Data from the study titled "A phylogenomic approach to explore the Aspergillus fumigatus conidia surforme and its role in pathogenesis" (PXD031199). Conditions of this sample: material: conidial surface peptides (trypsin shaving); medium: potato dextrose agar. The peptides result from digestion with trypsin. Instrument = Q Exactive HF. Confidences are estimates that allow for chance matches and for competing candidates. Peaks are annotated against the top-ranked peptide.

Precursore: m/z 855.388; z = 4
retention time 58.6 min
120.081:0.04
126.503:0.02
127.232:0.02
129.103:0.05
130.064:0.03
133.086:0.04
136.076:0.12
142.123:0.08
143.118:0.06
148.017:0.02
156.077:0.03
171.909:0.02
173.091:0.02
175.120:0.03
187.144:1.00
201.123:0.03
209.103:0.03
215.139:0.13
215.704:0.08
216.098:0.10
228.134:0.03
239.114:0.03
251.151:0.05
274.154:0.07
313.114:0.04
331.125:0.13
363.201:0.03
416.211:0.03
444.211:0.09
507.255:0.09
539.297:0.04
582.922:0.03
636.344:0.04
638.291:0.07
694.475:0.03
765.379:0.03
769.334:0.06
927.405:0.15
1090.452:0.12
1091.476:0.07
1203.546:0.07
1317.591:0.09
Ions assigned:
136.076	imm. Y
175.120	y(1)
187.144	a(2)
209.103	int(HA)
215.139	b(2)
216.098	int(NT)
228.134	int(IN)
239.114	int(TH)
251.151	int(IH)
313.114	int(NTD-H2O)
331.125	int(NTD)
444.211	int(INTD)
507.255	y(5)
638.291	y(6)
769.334	y(7)
927.405	y(9)
1090.452	y(10)
1203.546	y(11)
1317.591	y(12)
Putative peptide: TINTDIIHAGEGYAEYDTHNLYGTMMSSASR, probable
Mods: none; Formula: C145H220N40O52S2; Monoisotopic mass: 3417.5242 Da; Intensity explained: 72%; Backbone bonds with an ion: 9 of 30; Residues the ladder does not order: T1-I2, N3-H19, G23-T24, S27-S30